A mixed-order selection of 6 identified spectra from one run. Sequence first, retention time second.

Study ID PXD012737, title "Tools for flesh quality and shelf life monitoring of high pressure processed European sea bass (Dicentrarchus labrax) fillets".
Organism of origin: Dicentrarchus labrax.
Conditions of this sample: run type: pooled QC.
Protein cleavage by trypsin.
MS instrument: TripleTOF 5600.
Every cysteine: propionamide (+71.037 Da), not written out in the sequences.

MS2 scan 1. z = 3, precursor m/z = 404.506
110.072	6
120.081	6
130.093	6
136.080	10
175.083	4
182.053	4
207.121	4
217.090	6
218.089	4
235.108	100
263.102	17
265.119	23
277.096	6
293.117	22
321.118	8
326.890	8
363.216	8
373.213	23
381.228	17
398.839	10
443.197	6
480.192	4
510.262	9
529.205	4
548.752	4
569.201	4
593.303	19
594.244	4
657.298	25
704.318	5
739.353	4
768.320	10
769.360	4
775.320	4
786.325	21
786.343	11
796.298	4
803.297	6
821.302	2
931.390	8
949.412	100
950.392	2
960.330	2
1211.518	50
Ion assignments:
381.228 y3
510.262 y4
657.298 y5
786.343 y6
949.412 y7
548.752 y8 2+
263.102 b2
363.216 y3-H2O
593.303 y5-CH4SO
768.320 y6-H2O
931.390 y7-H2O
235.108 a2
110.072 Imm-H
120.081 Imm-F
Best match: DFYEM(+15.99)EPHK (confidence 99%)
Elution time: 1.6 minutes

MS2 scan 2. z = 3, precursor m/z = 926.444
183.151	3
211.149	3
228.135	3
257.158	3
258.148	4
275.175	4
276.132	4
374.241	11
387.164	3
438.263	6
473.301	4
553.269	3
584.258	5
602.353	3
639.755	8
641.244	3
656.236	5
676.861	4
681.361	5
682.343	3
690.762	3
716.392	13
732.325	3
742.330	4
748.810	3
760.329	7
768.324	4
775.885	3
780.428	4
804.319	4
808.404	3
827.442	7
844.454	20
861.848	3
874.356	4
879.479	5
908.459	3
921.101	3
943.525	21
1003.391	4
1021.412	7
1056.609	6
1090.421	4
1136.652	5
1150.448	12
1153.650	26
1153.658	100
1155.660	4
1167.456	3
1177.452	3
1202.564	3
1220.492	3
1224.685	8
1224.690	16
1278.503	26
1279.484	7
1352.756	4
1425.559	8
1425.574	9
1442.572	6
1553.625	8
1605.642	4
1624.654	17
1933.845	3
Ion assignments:
275.175 y2
374.241 y3
473.301 y4
602.353 y5
716.392 y6
844.454 y7
943.525 y8
1056.609 y9
1153.658 y10
1224.690 y11
1352.756 y12
760.329 b7
1021.412 b9
1150.448 b10
1278.503 b11
639.755 b11 2+
1425.574 b12
1553.625 b13
1624.654 b14
1933.845 b17
1202.564 b21 2+
258.148 y2-NH3
827.442 y7-NH3
1136.652 y10-NH3
742.330 b7-H2O
1003.391 b9-H2O
768.324 b13-H2O 2+
804.319 b14-NH3 2+
228.135 int. VQ
681.361 int. PLVQNE
Best match: TSSEAFHSCEQFQAPLVQNEVVQK (confidence 99%)
Elution time: 19.7 minutes

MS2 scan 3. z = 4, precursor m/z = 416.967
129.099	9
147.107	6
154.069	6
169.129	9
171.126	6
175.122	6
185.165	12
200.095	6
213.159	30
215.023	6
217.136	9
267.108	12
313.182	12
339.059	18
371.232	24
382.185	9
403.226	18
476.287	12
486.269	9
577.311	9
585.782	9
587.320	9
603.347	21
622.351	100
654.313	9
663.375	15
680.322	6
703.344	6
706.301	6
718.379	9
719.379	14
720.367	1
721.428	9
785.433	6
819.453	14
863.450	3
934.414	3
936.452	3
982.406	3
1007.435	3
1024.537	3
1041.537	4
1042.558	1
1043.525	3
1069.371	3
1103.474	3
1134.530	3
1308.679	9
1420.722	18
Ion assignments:
175.122 y1
403.226 y3
603.347 y5
718.379 y6
1041.537 y9
585.782 y10 2+
654.313 y11 2+
1420.722 y12
217.136 a2
Best match: LMLHESVHDTVVER (confidence 99%)
Elution time: 7.0 minutes

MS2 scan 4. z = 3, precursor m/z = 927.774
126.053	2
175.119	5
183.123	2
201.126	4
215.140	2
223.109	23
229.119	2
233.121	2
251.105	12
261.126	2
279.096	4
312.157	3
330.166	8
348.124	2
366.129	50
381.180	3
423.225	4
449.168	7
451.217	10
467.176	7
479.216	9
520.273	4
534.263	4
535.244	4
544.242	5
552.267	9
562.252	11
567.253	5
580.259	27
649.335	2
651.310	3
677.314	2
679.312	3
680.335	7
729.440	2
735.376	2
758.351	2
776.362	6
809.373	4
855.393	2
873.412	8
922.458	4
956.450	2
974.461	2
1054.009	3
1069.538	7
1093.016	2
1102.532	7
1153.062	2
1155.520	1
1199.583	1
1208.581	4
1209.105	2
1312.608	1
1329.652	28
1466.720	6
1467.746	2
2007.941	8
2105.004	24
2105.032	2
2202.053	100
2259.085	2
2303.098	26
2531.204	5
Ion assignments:
175.119 y1
567.253 y4
680.335 y5
809.373 y6
922.458 y7
1069.538 y8
1329.652 y10
1466.720 y11
2007.941 y16
2105.004 y17
2202.053 y18
2303.098 y19
1208.581 y20 2+
2531.204 y21
251.105 b2
366.129 b3
479.216 b4
580.259 b5
677.314 b6
1312.608 y10-NH3
1093.016 y18-NH3 2+
1199.583 y20-H2O 2+
348.124 b3-H2O
562.252 b5-H2O
223.109 a2
451.217 a4
552.267 a5
215.140 int. IT
229.119 int. DI
261.126 int. PY
279.096 int. YD
312.157 int. DIT-H2O
330.166 int. DIT
423.225 int. PPID
520.273 int. PPPID
Best match: SYDITPPPIDESHPYFLEIYNDR (confidence 99%)
Elution time: 35.1 minutes

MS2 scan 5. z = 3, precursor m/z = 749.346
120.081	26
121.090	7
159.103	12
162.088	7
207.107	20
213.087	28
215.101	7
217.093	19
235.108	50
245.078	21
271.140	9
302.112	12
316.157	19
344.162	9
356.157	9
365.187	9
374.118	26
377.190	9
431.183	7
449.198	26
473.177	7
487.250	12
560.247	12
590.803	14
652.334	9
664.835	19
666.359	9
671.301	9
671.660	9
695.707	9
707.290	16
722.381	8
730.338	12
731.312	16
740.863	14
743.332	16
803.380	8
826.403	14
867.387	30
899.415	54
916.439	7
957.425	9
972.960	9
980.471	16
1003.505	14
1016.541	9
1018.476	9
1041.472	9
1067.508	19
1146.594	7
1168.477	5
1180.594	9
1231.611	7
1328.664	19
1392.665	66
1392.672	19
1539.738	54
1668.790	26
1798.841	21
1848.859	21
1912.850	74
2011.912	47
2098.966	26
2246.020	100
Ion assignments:
365.187 y3
730.338 y6
867.387 y7
980.471 y8
1067.508 y9
1180.594 y10
590.803 y10 2+
1392.672 y12
1539.738 y13
1668.790 y14
899.415 y15 2+
1912.850 y16
2011.912 y17
2098.966 y18
235.108 b2
449.198 b4
707.290 b6
1003.505 y9-CH4SO
1328.664 y12-CH4SO
1848.859 y16-CH4SO
1041.472 b18-H2O 2+
743.332 precursor-H2O 3+
2246.020 precursor
213.087 int. PD
215.101 int. VD
245.078 int. DE
374.118 int. DEE
120.081 Imm-F
Best match: FSVDEEFPDLSLHNNHM(+15.99)AK (confidence 99%)
Elution time: 21.6 minutes

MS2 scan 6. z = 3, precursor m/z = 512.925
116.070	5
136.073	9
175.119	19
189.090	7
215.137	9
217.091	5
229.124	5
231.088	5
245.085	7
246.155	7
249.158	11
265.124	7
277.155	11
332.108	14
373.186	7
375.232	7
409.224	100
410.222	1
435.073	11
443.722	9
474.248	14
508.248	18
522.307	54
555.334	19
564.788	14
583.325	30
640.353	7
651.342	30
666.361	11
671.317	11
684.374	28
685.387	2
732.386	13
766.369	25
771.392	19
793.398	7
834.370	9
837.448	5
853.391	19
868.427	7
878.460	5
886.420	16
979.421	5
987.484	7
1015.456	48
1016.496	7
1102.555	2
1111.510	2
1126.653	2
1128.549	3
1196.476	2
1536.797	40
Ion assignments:
175.119 y1
246.155 y2
409.224 y3
522.307 y4
651.342 y5
766.369 y6
853.391 y7
373.186 b3
583.325 b5
684.374 b6
771.392 b7
886.420 b8
443.722 b8 2+
1015.456 b9
508.248 b9 2+
1128.549 b10
564.788 b10 2+
666.361 b6-H2O
868.427 b8-H2O
1111.510 b10-NH3
189.090 a2
249.158 int. IY-CO
277.155 int. IY
332.108 int. SDE
Best match: SERPLTSDEIYAR (confidence 99%)
Elution time: 5.8 minutes